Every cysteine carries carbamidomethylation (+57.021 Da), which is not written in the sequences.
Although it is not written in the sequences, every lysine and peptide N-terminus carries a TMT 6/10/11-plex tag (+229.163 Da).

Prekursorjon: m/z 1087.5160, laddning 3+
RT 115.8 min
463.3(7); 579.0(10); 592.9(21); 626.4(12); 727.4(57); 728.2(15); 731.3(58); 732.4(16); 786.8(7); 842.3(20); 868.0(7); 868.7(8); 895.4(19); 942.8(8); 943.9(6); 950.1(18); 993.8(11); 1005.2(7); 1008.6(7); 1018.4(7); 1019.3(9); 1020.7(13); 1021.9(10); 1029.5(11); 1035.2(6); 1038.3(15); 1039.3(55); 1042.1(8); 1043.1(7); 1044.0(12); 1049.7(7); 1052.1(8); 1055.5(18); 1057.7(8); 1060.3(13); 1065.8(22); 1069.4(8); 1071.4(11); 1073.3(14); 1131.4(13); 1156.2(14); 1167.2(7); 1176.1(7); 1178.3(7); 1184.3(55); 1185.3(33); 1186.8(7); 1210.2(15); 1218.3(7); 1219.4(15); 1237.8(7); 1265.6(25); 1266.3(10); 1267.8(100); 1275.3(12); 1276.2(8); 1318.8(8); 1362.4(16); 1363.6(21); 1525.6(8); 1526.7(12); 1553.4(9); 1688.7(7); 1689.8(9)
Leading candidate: TREDGPWIPYQYYSGSCEN(+0.98)TYSK
Confidence: 99%
Calculated monoisotopic mass: 3259.5174 Da | Matched intensity: 64% | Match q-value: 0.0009 | Protein match: Laminin subunit gamma-1 (LAMC1, P11047) | Protein positions: 166-188 | Taxon: Homo sapiens | Stretches of unproven order: T1-D4, G5-W7, P9-Q11, C17-E18, S22-K23
Interpreted peaks:
463.3(7) y2; 579.0(10) ?; 592.9(21) b8^2; 626.4(12) y3; 727.4(57) y4; 728.2(15) y4 iso1; 731.3(58) b4; 732.4(16) b4 iso1; 786.8(7) b11^2; 842.3(20) y5; 868.0(7) ?; 868.7(8) b12^2; 895.4(19) ?; 942.8(8) ?; 943.9(6) ?; 950.1(18) b13^2; 993.8(11) b14^2; 1005.2(7) ?; 1008.6(7) ?; 1018.4(7) ?; 1019.3(9) ?; 1020.7(13) ?; 1021.9(10) ?; 1029.5(11) ?; 1035.2(6) ?; 1038.3(15) ?; 1039.3(55) y15^2; 1042.1(8) ?; 1043.1(7) ?; 1044.0(12) ?; 1049.7(7) ?; 1052.1(8) ?; 1055.5(18) ?; 1057.7(8) ?; 1060.3(13) ?; 1065.8(22) b16^2; 1069.4(8) ?; 1071.4(11) b7; 1073.3(14) ?; 1131.4(13) y7; 1156.2(14) ?; 1167.2(7) ?; 1176.1(7) ?; 1178.3(7) ?; 1184.3(55) b8; 1185.3(33) b8 iso1; 1186.8(7) ?; 1210.2(15) b18^2; 1218.3(7) y8; 1219.4(15) ?; 1237.8(7) ?; 1265.6(25) y19^2; 1266.3(10) ?; 1267.8(100) b19^2; 1275.3(12) y9; 1276.2(8) y9 iso1; 1318.8(8) ?; 1362.4(16) y10; 1363.6(21) ?; 1525.6(8) y11; 1526.7(12) ?; 1553.4(9) ?; 1688.7(7) y12; 1689.8(9) y12 iso1

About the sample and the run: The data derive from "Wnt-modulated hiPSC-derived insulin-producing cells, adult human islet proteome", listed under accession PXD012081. Organism of origin: Homo sapiens. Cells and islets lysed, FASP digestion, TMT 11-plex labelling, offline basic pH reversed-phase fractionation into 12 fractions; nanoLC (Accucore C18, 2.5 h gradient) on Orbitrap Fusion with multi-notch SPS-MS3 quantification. Experimental condition: run type: fraction series; material: hiPSC-derived pancreatic endocrine cells and adult pancreatic islets (mixed in TMT pool); extract: basic pH reversed-phase peptide fraction. The digesting enzyme was trypsin. Mass spectrometer: Orbitrap Fusion. Fragmentation method: CID. MS2 resolution: low (0.5 m/z tolerance).